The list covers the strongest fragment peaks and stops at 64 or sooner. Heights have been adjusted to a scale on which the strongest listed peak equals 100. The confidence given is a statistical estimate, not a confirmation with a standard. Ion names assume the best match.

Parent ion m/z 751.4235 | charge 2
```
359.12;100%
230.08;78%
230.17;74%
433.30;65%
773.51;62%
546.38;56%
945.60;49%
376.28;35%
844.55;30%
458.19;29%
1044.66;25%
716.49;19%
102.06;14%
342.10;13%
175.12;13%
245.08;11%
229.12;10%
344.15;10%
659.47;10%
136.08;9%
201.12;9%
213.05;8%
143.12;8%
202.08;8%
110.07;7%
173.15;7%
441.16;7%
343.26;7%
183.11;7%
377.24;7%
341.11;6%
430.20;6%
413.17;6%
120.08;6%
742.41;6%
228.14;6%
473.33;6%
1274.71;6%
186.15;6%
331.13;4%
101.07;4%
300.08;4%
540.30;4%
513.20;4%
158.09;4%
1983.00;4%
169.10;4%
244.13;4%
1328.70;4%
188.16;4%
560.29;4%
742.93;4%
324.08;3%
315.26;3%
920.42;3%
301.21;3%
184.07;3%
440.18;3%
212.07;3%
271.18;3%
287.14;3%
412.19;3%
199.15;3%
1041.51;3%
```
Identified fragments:
mz,ion
376.28,y1+ +K(+229.16)
433.30,y2+ +G
546.38,y3+ +L
659.47,y4+ +I
716.49,y5+ +G
773.51,y6+ +G
844.55,y7+ +A
945.60,y8+ +T
1044.66,y9+ +V
230.08,b2+ +ND
359.12,b3+ +E
458.19,b4+ +V
212.07,b2-H2O+
213.05,b2-NH3+
341.11,b3-H2O+
342.10,b3-NH3+
440.18,b4-H2O+
441.16,b4-NH3+
202.08,a2+
331.13,a3+
430.20,a4+
183.11,int(VT-H2O)
199.15,int(VV)
201.12,int(VT)
228.14,int(GGI)
229.12,int(EV)
245.08,int(DE)
287.14,int(TAGG)
344.15,int(DEV)
102.06,immonium E
230.17,whole tag
Call: NDEVVTAGGILGK(+229.16)
Posterior probability: 99%
Chemical formula: C62[13C]4H113N16[15N]O22; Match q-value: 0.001; From protein: Sec translocon accessory complex subunit YajC (yajC, Q0K732); Residues: 58-70; Precursor neutral mass: 1500.832 Da

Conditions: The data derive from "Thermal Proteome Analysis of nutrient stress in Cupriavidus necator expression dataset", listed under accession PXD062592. The sample analysed here came from Cupriavidus necator H16. Sample conditions: strain: H16; material: cells. Digestion was done with trypsin. Mass spectrometer used: Q Exactive. Charge deconvolution was applied to those fragments whose charge was readable.